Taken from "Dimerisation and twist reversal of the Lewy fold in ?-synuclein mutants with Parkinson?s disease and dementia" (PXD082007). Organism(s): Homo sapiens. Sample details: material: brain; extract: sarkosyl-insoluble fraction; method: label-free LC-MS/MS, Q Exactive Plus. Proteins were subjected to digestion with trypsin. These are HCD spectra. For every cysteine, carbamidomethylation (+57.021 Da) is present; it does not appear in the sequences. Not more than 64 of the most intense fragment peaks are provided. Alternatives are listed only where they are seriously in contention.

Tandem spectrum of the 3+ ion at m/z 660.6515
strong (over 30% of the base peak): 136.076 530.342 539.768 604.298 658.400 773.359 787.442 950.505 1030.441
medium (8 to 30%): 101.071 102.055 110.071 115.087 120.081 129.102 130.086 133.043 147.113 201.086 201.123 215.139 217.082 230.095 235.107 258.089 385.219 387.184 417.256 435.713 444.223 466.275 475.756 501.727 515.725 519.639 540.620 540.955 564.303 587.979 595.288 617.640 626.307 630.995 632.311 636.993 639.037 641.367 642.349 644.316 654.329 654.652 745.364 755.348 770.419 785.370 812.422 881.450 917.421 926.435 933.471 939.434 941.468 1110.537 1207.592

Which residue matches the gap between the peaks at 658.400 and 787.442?
Taking the difference yields 129.042, in agreement with glutamate (E), residue mass 129.043.

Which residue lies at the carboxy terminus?
K, that is, lysine.

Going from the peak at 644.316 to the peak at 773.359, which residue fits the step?
The gap amounts to 129.043; the matching residue is glutamate (E) at residue mass 129.043.

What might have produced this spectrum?
EVRVCEPCYEQLNRK
Estimated probability: 0.99

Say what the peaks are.
y1+ (147.113), y3+ (417.256), y4+ (530.342), y5+ (658.400), y6+ (787.442), y7+ (950.505), y7++ (475.756), y8+ (1110.537), y9+ (1207.592), y9++ (604.298), y14+++ (617.640), b3+ (385.219), b5+ (644.316), b6+ (773.359), b6++ (387.184), b7++ (435.713), b8+ (1030.441), b8++ (515.725), b14++ (917.421), y1-H2O+ (129.102), y1-NH3+ (130.086), y5-NH3+ (641.367), y6-NH3+ (770.419), y7-NH3+ (933.471), y9-H2O++ (595.288), b4-H2O+ (466.275), b5-H2O+ (626.307), b6-H2O+ (755.348), a1+ (102.055), a2+ (201.123), a6+ (745.364), precursor-H2O+++ (654.652), internal PC-CO (230.095), internal PC (258.089), immonium Q (101.071), immonium C(cam) (133.043), immonium Y (136.076)